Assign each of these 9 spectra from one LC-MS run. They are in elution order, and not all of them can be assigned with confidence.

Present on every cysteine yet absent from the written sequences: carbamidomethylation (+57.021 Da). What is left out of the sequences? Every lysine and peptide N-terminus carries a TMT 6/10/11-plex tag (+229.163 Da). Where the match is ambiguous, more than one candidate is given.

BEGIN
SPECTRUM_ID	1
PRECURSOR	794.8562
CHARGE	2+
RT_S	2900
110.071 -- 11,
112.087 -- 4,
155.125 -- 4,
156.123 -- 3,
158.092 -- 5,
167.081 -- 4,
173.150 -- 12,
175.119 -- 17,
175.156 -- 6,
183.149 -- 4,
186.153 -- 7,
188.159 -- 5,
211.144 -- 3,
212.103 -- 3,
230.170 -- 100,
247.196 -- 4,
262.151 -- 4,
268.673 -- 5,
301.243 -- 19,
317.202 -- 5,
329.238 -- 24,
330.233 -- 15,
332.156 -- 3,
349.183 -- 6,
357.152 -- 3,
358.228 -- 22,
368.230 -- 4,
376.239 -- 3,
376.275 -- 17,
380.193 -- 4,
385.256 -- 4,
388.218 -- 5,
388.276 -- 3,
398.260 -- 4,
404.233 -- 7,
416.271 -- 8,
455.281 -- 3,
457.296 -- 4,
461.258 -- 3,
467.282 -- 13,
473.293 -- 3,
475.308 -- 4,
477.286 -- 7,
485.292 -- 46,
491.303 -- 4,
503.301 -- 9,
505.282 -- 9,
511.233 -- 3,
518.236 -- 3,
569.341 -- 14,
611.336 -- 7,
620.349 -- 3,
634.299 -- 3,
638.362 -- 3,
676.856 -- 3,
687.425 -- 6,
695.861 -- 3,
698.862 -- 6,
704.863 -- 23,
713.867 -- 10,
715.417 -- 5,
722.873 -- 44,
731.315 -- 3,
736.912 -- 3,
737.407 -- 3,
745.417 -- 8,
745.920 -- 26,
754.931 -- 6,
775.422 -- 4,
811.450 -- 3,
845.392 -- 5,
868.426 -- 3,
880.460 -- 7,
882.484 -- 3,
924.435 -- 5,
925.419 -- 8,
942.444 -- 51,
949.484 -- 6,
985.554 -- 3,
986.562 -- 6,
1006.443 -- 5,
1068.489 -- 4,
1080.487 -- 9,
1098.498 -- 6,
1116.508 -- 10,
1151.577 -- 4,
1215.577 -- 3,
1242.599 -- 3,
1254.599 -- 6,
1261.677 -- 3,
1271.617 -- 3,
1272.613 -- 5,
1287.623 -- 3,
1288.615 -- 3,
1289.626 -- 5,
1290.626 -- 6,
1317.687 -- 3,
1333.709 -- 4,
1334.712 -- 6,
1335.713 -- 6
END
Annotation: 230.170 (tag ion); 942.444 (y9-64); 485.292 (b3-98); 329.238 (b1); 301.243 (a1); 175.119 (y1); 416.271 (b2); 349.183 (y3); 1006.443 (y9); 158.092 (y1-17); 845.392 (y8-64); 398.260 (b2-18); 112.087 (immonium R-17); 262.151 (y2); 332.156 (y3-17); 388.276 (a2); 634.299 (y6-64)
Candidates:
1) VSS(+79.97)PPNAM(+15.99)MSSR (90%)

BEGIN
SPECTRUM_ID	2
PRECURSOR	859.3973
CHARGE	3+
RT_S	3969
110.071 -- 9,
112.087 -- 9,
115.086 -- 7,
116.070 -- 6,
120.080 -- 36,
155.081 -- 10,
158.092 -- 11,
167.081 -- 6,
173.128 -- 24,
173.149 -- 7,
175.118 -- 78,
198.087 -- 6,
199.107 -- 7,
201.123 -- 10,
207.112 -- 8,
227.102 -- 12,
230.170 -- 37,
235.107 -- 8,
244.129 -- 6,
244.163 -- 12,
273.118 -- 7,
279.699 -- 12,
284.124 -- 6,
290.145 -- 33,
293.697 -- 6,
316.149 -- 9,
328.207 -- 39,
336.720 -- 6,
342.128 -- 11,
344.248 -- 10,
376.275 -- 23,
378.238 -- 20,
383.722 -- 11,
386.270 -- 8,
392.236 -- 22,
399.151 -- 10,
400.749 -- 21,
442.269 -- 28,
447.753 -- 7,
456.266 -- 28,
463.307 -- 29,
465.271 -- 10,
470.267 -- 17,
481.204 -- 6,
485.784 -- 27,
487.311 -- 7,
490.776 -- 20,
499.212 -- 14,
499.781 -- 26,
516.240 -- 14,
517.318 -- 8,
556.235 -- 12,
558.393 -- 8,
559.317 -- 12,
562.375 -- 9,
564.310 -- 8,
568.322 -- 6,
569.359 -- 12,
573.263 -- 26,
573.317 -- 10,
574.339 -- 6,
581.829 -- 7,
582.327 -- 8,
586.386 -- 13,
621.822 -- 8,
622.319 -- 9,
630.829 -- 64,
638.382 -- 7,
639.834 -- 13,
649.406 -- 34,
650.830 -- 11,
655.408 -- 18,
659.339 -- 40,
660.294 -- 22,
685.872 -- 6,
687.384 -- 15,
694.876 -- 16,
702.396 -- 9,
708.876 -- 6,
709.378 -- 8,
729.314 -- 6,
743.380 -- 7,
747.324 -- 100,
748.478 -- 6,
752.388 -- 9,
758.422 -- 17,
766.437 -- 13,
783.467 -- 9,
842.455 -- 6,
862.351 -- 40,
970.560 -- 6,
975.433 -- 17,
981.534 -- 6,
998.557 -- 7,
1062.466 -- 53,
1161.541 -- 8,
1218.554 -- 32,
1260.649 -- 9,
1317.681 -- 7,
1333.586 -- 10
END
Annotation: 747.324 (y7); 175.118 (y1); 630.829 (b9-98(2+)); 1062.466 (y10); 659.339 (b10-98(2+)); 862.351 (y8); 328.207 (b4-98(2+)); 230.170 (tag ion); 120.080 (immonium F); 290.145 (y2); 1218.554 (y12); 456.266 (b6-98(2+)); 573.263 (y5); 499.781 (b7-98(2+)); 173.128 (int. TV-28); 660.294 (y6); 392.236 (b5-98(2+)); 655.408 (b4-98); 975.433 (y9); 516.240 (y4); 499.212 (y4-17); 586.386 (b3); 569.359 (b3-17); 244.163 (b2(2+)); 227.102 (int. PE); 556.235 (y5-17); 158.092 (y1-17); 342.128 (int. PED); 573.317 (b8-98(2+)); 399.151 (int. GPED); 201.123 (int. TV); 155.081 (int. GP); 1333.586 (y13); 1260.649 (b9-98); 316.149 (int. SLD); 783.467 (b5-98); 112.087 (immonium R-17); 752.388 (b12-98(2+)); 235.107 (int. SF); 558.393 (a3); 1161.541 (y11); 207.112 (int. SF-28); 386.270 (b1); 709.378 (b11-98(2+) iso1); 998.557 (b7-98); 1317.681 (b10-98); 199.107 (int. PE-28); 273.118 (y2-17); 284.124 (int. GPE); 729.314 (y7-18); 708.876 (b11-98(2+)); 293.697 (b3(2+)); 244.129 (int. GVS)
Candidates:
1) RTVS(+79.97)QQSFDGVSLDSSGPEDR (99%)

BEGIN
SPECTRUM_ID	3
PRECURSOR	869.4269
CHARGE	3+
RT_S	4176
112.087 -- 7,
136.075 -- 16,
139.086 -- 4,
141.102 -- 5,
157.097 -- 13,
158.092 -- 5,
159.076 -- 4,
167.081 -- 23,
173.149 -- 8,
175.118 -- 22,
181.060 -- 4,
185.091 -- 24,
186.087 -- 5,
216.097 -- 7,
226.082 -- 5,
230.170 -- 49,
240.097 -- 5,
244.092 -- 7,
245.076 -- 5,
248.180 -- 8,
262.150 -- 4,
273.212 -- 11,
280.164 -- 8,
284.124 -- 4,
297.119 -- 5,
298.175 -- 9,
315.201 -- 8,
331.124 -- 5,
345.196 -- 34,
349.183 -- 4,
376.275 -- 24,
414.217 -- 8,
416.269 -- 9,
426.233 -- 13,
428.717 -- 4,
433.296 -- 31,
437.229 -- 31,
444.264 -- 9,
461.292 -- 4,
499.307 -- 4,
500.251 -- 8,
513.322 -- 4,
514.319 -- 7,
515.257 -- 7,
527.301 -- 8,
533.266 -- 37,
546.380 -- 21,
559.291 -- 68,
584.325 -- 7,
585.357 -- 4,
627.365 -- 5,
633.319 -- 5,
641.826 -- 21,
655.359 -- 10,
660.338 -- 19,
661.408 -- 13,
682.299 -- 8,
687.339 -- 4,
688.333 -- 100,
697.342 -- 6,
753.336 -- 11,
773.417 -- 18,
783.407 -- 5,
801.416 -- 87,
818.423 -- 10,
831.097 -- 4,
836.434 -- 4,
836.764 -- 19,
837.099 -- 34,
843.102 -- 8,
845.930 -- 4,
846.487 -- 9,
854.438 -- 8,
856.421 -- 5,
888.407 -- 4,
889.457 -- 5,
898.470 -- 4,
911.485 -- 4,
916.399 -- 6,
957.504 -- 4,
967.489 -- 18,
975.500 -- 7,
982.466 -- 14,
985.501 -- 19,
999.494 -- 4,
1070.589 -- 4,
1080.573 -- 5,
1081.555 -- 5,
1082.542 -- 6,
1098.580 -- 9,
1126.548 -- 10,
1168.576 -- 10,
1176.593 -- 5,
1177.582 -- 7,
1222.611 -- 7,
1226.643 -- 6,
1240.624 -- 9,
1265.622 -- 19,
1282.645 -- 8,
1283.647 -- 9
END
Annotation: 688.333 (b4); 801.416 (b5); 559.291 (b3); 230.170 (tag ion); 533.266 (y5); 345.196 (b1); 837.099 (prec-98(3+) iso1); 437.229 (y8(2+)); 185.091 (int. PS); 167.081 (int. PS-18); 175.118 (y1); 641.826 (y13-98(2+)); 985.501 (b7); 660.338 (a4); 836.764 (prec-98(3+)); 773.417 (a5); 967.489 (b7-18); 157.097 (int. VG); 426.233 (int. PSLQ); 416.269 (a2); 1283.647 (y13-98 iso1); 444.264 (b2); 298.175 (int. LPS); 1098.580 (b8); 280.164 (int. LPS-18); 1282.645 (y13-98); 682.299 (y13-17(2+)); 854.438 (y17-98(2+)); 500.251 (y10-98(2+)); 975.500 (y19-98(2+)); 112.087 (immonium R-17); 515.257 (y5-18); 1226.643 (b9); 1082.542 (y21-98(2+)); 245.076 (int. DE); 856.421 (y8-17); 1080.573 (b8-18); 158.092 (y1-17); 783.407 (b5-18); 262.150 (y2); 349.183 (y3); 898.470 (b6); 957.504 (a7); 428.717 (y8-17(2+)); 1070.589 (a8); 999.494 (y10-98)
Candidates:
1) DVDELPSLQPSVGS(+79.97)PSRPSSSR (98%)

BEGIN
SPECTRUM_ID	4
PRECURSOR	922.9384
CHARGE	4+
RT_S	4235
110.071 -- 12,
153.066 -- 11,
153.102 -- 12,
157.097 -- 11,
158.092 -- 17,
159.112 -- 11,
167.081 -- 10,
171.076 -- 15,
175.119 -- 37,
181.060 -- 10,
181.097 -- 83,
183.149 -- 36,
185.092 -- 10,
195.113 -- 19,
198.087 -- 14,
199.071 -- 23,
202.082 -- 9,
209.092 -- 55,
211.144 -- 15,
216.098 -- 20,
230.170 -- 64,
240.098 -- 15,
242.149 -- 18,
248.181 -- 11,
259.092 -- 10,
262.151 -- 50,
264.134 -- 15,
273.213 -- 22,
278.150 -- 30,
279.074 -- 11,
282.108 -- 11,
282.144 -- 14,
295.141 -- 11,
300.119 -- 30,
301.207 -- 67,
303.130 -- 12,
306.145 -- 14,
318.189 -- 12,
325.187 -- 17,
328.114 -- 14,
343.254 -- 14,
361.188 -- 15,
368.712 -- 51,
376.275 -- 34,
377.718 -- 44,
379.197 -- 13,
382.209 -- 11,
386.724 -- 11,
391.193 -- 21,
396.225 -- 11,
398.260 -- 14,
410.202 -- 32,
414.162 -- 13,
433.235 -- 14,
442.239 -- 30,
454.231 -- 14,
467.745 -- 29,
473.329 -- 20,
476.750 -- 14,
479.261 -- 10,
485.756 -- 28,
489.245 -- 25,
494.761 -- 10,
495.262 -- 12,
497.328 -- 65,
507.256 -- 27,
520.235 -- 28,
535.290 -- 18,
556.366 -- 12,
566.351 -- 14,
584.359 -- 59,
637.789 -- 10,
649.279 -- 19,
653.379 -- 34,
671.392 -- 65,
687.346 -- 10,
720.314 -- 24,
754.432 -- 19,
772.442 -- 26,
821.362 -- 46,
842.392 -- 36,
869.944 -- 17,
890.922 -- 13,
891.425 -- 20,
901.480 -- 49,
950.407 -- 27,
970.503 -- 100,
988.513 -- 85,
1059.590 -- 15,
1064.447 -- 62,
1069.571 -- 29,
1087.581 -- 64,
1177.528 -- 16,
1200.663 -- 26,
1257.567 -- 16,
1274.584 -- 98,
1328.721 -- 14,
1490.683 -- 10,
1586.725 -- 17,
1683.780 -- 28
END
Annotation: 970.503 (b8-18); 1274.584 (y11); 988.513 (b8); 301.207 (b1); 671.392 (b5); 497.328 (b3); 230.170 (tag ion); 1087.581 (b9); 1064.447 (y9); 584.359 (b4); 262.151 (y2); 901.480 (b7); 821.362 (y7); 175.119 (y1); 842.392 (y15(2+)); 183.149 (int. PL-28); 653.379 (b5-18); 410.202 (int. PPSQ); 1069.571 (b9-18); 520.235 (y4); 1683.780 (y15); 950.407 (y8); 507.256 (int. PPPSQ); 772.442 (b6); 1200.663 (b10); 720.314 (y6); 273.213 (a1); 391.193 (y3); 216.098 (int. QS); 891.425 (y16(2+) iso1); 195.113 (int. PP); 754.432 (b6-18); 649.279 (y5); 242.149 (int. IQ); 325.187 (int. PLN); 1586.725 (y14); 158.092 (y1-17); 1257.567 (y11-17); 1177.528 (y10); 211.144 (int. PL); 1059.590 (a9); 264.134 (int. PPS-18); 198.087 (int. QS-18); 282.144 (int. PPS); 566.351 (b4-18); 1328.721 (b11); 454.231 (int. PLNE); 398.260 (b2); 890.922 (y16(2+)); 379.197 (int. PPPS); 556.366 (a4); 279.074 (int. T(+79.97)P); 157.097 (int. PS-28); 185.092 (int. PS); 637.789 (y11(2+)); 167.081 (int. PS-18); 259.092 (int. EE); 202.082 (int. SN)
Candidates:
1) APVSSTESVIQSNT(+79.97)PTPPPSQPLNETAEEESR (55%)
2) APVSSTESVIQSNTPT(+79.97)PPPSQPLNETAEEESR (30%)
3) APVSSTESVIQS(+79.97)NTPTPPPSQPLNETAEEESR (15%)
The site of the modification is ambiguous.

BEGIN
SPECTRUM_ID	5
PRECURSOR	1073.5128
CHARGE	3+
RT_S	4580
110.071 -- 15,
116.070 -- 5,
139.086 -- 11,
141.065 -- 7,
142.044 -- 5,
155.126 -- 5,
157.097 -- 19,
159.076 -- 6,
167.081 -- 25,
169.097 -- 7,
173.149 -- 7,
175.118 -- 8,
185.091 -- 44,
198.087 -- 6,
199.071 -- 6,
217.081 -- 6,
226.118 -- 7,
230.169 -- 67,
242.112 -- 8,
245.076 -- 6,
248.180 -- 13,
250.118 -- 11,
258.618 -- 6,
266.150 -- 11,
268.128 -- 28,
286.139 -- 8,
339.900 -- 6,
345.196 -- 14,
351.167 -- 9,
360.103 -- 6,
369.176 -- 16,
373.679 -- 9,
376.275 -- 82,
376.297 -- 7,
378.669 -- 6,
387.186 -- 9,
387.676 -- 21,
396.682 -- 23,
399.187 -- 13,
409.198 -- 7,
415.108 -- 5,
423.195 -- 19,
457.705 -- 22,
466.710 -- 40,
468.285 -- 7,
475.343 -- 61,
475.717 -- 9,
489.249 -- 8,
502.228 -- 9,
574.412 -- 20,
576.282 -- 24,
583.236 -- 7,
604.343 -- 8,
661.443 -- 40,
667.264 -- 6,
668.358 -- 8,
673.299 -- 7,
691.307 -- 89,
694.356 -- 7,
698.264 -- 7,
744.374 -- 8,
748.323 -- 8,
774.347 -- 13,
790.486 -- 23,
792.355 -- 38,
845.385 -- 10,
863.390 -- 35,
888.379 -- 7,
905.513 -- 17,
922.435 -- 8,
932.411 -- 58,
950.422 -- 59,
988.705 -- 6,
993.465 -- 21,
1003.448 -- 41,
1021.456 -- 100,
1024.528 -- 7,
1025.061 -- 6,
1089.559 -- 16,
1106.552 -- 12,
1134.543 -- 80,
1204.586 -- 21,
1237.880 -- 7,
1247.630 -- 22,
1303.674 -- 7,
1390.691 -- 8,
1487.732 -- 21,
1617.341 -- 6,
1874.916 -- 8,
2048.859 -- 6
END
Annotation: 1021.456 (b9); 691.307 (b5); 376.275 (y1); 1134.543 (b10); 230.169 (tag ion); 475.343 (y2); 950.422 (b8); 932.411 (b8-18); 185.091 (int. PS); 1003.448 (b9-18); 661.443 (y4); 792.355 (b6); 863.390 (b7); 268.128 (int. PST-18); 167.081 (int. PS-18); 576.282 (b4); 790.486 (y5); 1247.630 (b11); 1204.586 (y9-98); 993.465 (a9); 1487.732 (y12-98); 574.412 (y3); 157.097 (int. PS-28); 905.513 (y6); 1089.559 (y8-98); 345.196 (b1); 399.187 (int. PSVD); 774.347 (b6-18); 1106.552 (a10); 845.385 (b7-18); 387.186 (int. PSTT); 489.249 (b3); 1390.691 (y11-98); 286.139 (int. PST); 744.374 (y12-98(2+)); 922.435 (a8); 141.065 (int. AS-18); 673.299 (b5-18); 245.076 (int. DE); 217.081 (int. DT); 360.103 (int. DDE); 159.076 (int. AS); 199.071 (int. DT-18)
Candidates:
1) DSGSDTASAIIPSTTPSVDS(+79.97)DDESVVK (98%)

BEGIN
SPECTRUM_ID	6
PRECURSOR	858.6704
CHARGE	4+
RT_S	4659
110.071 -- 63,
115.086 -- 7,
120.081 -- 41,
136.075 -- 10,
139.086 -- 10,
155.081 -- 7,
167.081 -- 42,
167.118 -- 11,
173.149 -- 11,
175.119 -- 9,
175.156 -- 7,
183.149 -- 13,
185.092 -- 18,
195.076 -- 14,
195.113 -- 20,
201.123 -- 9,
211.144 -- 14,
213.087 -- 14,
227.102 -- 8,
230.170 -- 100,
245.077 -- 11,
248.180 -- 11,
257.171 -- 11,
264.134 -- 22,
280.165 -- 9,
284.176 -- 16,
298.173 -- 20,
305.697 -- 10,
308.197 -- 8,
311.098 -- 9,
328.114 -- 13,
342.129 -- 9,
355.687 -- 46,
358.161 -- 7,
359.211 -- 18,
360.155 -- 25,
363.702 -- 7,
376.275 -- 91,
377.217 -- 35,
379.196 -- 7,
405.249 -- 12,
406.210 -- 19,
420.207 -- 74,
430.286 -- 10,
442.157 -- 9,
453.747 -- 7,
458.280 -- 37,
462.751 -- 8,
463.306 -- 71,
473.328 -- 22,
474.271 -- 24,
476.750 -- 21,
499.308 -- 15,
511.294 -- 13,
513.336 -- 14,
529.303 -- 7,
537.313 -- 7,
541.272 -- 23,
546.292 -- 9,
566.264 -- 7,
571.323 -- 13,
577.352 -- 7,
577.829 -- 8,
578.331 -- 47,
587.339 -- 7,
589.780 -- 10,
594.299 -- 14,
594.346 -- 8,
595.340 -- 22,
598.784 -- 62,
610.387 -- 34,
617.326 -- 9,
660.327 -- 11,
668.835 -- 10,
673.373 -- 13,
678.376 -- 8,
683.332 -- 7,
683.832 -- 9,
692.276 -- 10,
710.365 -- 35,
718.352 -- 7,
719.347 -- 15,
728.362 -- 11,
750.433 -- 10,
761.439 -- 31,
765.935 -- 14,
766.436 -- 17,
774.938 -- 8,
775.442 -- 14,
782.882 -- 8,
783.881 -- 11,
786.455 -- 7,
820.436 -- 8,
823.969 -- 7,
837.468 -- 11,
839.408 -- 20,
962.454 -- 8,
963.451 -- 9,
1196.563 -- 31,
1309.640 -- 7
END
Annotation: 230.170 (tag ion); 376.275 (y1); 420.207 (b5(2+)); 110.071 (immonium H); 598.784 (b8(2+)); 355.687 (b4(2+)); 458.280 (b2); 710.365 (b4); 610.387 (y3); 1196.563 (b8); 541.272 (b7(2+)); 595.340 (b3); 476.750 (b6(2+)); 839.408 (b5); 298.173 (b3(2+)); 359.211 (b1); 513.336 (y2); 405.249 (int. PPPL); 257.171 (y2(2+)); 430.286 (a2); 305.697 (y3(2+)); 589.780 (b8-18(2+)); 308.197 (int. PPL); 1309.640 (b9); 358.161 (int. DEL)
Candidates:
1) EVHDELEDLPS(+79.97)PPPPLS(+79.97)PPPTTSPHK (60%)
2) EVHDELEDLPSPPPPLS(+79.97)PPPTTS(+79.97)PHK (10%)
3) EVHDELEDLPS(+79.97)PPPPLSPPPTTS(+79.97)PHK (5%)
The site of the modification is ambiguous.

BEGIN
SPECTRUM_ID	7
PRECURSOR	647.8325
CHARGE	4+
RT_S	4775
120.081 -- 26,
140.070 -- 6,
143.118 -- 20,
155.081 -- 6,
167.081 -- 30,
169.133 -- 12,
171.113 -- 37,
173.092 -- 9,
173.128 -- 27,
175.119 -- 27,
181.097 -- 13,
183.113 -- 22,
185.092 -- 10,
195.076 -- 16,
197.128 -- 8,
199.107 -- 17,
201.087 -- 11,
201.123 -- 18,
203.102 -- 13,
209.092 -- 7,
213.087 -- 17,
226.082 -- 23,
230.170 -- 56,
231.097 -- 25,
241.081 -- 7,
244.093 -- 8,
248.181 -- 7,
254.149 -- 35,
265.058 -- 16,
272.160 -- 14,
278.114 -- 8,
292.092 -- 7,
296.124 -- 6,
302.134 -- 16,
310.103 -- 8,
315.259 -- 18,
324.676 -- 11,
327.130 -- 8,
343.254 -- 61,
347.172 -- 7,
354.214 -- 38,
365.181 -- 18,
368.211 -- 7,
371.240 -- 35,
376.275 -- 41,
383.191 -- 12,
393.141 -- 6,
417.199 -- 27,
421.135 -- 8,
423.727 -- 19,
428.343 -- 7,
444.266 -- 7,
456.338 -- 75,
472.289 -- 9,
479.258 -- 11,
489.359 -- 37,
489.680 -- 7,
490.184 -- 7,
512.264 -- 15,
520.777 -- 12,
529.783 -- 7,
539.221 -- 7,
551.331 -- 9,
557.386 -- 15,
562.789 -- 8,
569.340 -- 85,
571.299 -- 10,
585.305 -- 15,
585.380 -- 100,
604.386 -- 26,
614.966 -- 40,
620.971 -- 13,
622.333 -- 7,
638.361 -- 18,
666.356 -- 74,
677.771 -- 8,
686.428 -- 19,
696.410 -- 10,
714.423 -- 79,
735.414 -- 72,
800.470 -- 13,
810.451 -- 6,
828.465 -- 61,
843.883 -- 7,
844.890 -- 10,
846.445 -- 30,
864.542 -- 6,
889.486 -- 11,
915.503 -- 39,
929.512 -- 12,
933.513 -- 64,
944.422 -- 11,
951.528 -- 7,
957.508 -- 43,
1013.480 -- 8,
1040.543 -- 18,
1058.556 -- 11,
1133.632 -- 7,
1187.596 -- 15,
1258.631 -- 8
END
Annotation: 585.380 (b3); 569.340 (y5); 714.423 (b4); 456.338 (b2); 735.414 (y7-98); 933.513 (y9-98); 343.254 (b1); 828.465 (b5); 230.170 (tag ion); 957.508 (b6); 354.214 (y3-17); 171.113 (int. AV); 371.240 (y3); 254.149 (int. AVT-18); 417.199 (y7(2+)); 175.119 (y1); 173.128 (int. VT-28); 231.097 (int. ET); 226.082 (int. EN-18); 183.113 (int. VT-18); 143.118 (int. AV-28); 686.428 (a4); 201.123 (int. VT); 315.259 (a1); 638.361 (y6-98); 1040.543 (b7-18); 199.107 (int. PT); 213.087 (int. ET-18); 265.058 (int. PS(+79.97)); 302.134 (int. TEA); 1187.596 (b8); 557.386 (a3); 272.160 (int. AVT); 800.470 (a5); 181.097 (int. PT-18); 203.102 (int. ET-28); 929.512 (a6); 169.133 (int. VP-28); 201.087 (int. EA); 1058.556 (b7); 696.410 (b4-18); 472.289 (y4); 173.092 (int. EA-28); 551.331 (y5-18); 197.128 (int. VP); 1013.480 (y9-18); 244.093 (int. EN); 1258.631 (b9); 428.343 (a2); 368.211 (y7-98(2+)); 1133.632 (y11-98); 810.451 (b5-18)
Candidates:
1) LLEENETEAVTVPTPS(+79.97)PTPVR (99%)

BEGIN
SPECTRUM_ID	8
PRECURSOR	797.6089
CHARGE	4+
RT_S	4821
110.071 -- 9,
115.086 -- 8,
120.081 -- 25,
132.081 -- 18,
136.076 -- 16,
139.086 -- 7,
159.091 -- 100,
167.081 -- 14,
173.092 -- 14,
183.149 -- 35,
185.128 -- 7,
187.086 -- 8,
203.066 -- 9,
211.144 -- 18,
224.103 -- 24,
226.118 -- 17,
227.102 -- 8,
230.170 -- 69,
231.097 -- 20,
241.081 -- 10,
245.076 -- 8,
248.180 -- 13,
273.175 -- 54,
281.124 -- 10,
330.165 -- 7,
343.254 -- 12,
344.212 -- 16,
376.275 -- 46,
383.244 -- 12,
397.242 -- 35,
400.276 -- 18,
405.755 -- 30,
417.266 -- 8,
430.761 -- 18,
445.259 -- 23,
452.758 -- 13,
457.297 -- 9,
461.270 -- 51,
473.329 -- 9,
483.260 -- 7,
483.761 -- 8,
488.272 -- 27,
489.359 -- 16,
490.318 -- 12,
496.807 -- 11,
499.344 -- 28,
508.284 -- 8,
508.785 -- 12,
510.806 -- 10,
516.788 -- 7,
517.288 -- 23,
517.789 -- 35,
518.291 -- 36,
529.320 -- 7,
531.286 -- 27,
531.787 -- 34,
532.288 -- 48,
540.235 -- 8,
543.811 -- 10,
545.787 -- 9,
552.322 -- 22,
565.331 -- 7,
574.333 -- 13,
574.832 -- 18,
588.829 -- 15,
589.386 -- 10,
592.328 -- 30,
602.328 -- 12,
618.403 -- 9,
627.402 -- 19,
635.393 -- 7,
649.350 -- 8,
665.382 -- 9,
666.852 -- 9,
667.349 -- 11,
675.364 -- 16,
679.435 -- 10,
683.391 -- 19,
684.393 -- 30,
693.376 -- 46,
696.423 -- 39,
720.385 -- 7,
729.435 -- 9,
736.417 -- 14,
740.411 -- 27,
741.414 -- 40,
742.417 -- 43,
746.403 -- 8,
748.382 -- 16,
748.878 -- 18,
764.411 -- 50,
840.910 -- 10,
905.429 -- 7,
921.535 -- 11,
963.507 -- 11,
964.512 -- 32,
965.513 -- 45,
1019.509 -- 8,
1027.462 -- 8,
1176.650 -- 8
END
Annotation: 159.091 (immonium W); 230.170 (tag ion); 764.411 (b5); 693.376 (b4); 376.275 (y1); 592.328 (b3); 488.272 (y6(2+)); 120.081 (immonium F); 445.259 (b2); 748.878 (y10(2+) iso1); 430.761 (y5(2+)); 136.076 (immonium Y); 748.382 (y10(2+)); 344.212 (b1); 675.364 (b4-18); 736.417 (a5); 490.318 (y2); 602.328 (y8(2+)); 667.349 (y9(2+) iso1); 589.386 (y3); 665.382 (a4); 545.787 (y7(2+)); 666.852 (y9(2+)); 417.266 (a2); 1019.509 (b7-98); 746.403 (b5-18); 1027.462 (y15-17(2+))
Candidates:
1) NTFTAWS(+79.97)DEESDYEIDDRDVNK (55%)
2) NTFTAWSDEES(+79.97)DYEIDDRDVNK (40%)
The site of the modification is ambiguous.

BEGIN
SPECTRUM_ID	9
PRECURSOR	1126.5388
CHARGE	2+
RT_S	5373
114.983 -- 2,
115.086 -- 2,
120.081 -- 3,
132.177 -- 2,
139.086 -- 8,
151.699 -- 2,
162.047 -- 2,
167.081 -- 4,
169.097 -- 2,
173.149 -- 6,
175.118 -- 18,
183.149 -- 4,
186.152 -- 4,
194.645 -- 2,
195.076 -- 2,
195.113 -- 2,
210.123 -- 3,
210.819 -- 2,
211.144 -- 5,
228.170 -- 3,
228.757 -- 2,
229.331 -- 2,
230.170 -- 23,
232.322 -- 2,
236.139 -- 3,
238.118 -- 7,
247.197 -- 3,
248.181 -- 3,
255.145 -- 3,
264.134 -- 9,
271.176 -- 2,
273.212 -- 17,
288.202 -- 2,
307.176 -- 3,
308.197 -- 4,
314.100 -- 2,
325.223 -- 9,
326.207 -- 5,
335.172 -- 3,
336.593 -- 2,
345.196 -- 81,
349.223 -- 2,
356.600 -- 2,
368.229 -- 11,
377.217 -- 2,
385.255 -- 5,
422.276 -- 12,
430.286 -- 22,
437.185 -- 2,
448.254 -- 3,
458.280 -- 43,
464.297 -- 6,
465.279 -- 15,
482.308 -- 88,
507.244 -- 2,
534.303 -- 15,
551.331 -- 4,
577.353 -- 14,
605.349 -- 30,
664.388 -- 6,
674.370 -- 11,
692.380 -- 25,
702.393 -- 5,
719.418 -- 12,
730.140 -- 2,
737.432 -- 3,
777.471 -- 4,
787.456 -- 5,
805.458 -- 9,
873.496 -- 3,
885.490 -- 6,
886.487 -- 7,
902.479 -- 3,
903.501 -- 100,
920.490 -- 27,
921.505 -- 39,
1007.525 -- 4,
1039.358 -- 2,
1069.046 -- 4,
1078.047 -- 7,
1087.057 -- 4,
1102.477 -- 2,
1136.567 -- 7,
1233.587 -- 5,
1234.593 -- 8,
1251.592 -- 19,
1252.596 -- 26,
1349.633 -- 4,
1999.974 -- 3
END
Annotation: 903.501 (y9-98); 482.308 (y4); 345.196 (b1); 458.280 (b2); 605.349 (b3); 920.490 (b6); 1252.596 (b9 iso1); 692.380 (b4); 230.170 (tag ion); 430.286 (a2); 1251.592 (b9); 175.118 (y1); 465.279 (y4-17); 577.353 (a3); 719.418 (y7-98); 368.229 (y3-17); 674.370 (b4-18); 805.458 (b5); 1234.593 (y12-98); 1136.567 (b8); 664.388 (a4); 464.297 (y4-18); 385.255 (y3); 1233.587 (b9-18); 211.144 (int. PL); 787.456 (b5-18); 1007.525 (b7); 551.331 (y5-98); 183.149 (int. PL-28); 777.471 (a5); 308.197 (int. PPL); 1349.633 (y13-98); 120.081 (immonium F); 902.479 (b6-18); 195.113 (int. PP); 271.176 (y2-17); 288.202 (y2); 169.097 (int. PA)
Candidates:
1) DLFSLDSEDPSPAS(+79.97)PPLR (80%)
2) DLFSLDSEDPS(+79.97)PASPPLR (20%)
The site of the modification is ambiguous.

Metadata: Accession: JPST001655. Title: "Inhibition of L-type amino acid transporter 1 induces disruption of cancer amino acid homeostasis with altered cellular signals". Organism: Homo sapiens. Phosphoproteomics of three human biliary tract cancer cell lines treated briefly with the LAT1 inhibitor JPH203 versus untreated controls. Cells were treated for 15 or 30 minutes to find immediate phosphorylation signaling changes. The peptides result from digestion with trypsin. For these measurements the instrument was Q Exactive.